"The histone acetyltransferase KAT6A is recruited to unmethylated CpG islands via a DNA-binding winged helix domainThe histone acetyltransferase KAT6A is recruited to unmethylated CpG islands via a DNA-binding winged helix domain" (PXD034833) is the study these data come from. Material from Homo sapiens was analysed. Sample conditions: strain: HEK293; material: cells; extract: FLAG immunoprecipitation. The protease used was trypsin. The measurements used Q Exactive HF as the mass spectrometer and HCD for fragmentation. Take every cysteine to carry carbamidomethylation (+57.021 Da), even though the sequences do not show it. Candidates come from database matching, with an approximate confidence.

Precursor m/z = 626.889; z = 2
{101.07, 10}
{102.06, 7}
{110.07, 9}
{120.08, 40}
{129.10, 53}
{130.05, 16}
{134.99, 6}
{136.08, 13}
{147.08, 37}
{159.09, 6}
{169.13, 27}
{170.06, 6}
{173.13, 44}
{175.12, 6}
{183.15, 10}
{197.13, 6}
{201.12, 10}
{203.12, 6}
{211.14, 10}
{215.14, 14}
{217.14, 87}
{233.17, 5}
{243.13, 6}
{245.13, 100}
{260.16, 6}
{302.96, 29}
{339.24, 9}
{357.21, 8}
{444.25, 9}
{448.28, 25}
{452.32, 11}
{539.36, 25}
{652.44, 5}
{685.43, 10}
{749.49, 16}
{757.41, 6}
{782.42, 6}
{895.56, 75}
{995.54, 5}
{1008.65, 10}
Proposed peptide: IMIPLKISPLQ
Estimated probability: 99%
PTMs: none; Elemental formula: C59H105N13O14S; Calculated monoisotopic mass: 1251.7625 Da; Explained intensity: 66%; Bonds covered: 7 of 10; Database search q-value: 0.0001; Organism: Homo sapiens; Order not fixed by the main ion series: I1-M2, P4-L5, K6-I7
Marked peaks: 245.13: b2, 217.14: a2, 895.56: y8, 173.13: internal-IS-CO, 147.08: y1, 448.28: y8++, 539.36: internal-PLKIS, 130.05: y1-NH3, 452.32: internal-IPLK, 183.15: internal-IP-CO, 201.12: internal-IS, 685.43: y6, 211.14: internal-IP, 101.07: Q immonium, 1008.65: y9, 444.25: y4, 339.24: internal-PLK, 357.21: y3, 243.13: y2-NH3, 260.16: y2